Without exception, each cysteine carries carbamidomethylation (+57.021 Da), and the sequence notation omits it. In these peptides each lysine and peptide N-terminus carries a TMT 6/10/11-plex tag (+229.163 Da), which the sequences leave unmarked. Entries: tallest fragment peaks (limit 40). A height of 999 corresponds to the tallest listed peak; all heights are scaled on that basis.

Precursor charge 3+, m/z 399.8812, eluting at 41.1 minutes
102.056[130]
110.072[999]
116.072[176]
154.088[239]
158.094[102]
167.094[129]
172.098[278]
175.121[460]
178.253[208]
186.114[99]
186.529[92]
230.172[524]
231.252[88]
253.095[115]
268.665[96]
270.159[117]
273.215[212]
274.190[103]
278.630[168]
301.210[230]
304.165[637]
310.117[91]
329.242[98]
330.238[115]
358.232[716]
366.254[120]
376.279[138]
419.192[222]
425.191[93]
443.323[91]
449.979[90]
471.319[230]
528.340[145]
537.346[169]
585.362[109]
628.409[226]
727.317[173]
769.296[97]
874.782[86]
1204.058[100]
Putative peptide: AGLGGGHDER
How sure: 0.99
Other possibilities: none in contention
Elemental formula: C46[13C]4H81N16[15N]O17
Protein match: ATP-dependent zinc metalloprotease FtsH (ftsH, B8FZD0)
Protein positions: 267-276
Observed mass: 1196.622 Da
Labelled peaks:
102.056[130] (imm(E))
110.072[999] (imm(H))
116.072[176] (n/a)
154.088[239] (n/a)
158.094[102] (y1-NH3)
167.094[129] (n/a)
172.098[278] (n/a)
175.121[460] (y1)
178.253[208] (n/a)
186.114[99] (n/a)
186.529[92] (n/a)
230.172[524] (cleaved tag)
231.252[88] (n/a)
253.095[115] (int. HD)
268.665[96] (n/a)
270.159[117] (n/a)
273.215[212] (a1)
274.190[103] (n/a)
278.630[168] (y4^2+)
301.210[230] (b1)
304.165[637] (y2)
310.117[91] (int. GHD)
329.242[98] (n/a)
330.238[115] (a2)
358.232[716] (b2)
366.254[120] (n/a)
376.279[138] (n/a)
419.192[222] (y3)
425.191[93] (n/a)
443.323[91] (a3)
449.979[90] (n/a)
471.319[230] (b3)
528.340[145] (b4)
537.346[169] (n/a)
585.362[109] (b5)
628.409[226] (n/a)
727.317[173] (y7)
769.296[97] (n/a)
874.782[86] (n/a)
1204.058[100] (n/a)

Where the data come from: Material from Desulfitobacterium hafniense DCB-2 was analysed. Sample conditions: strain: DCB-2; material: cells; extract: OFF-Gel peptide fraction; fraction: 05. The peptides result from digestion with trypsin. The measurements used Orbitrap Fusion Lumos as the mass spectrometer and HCD for fragmentation.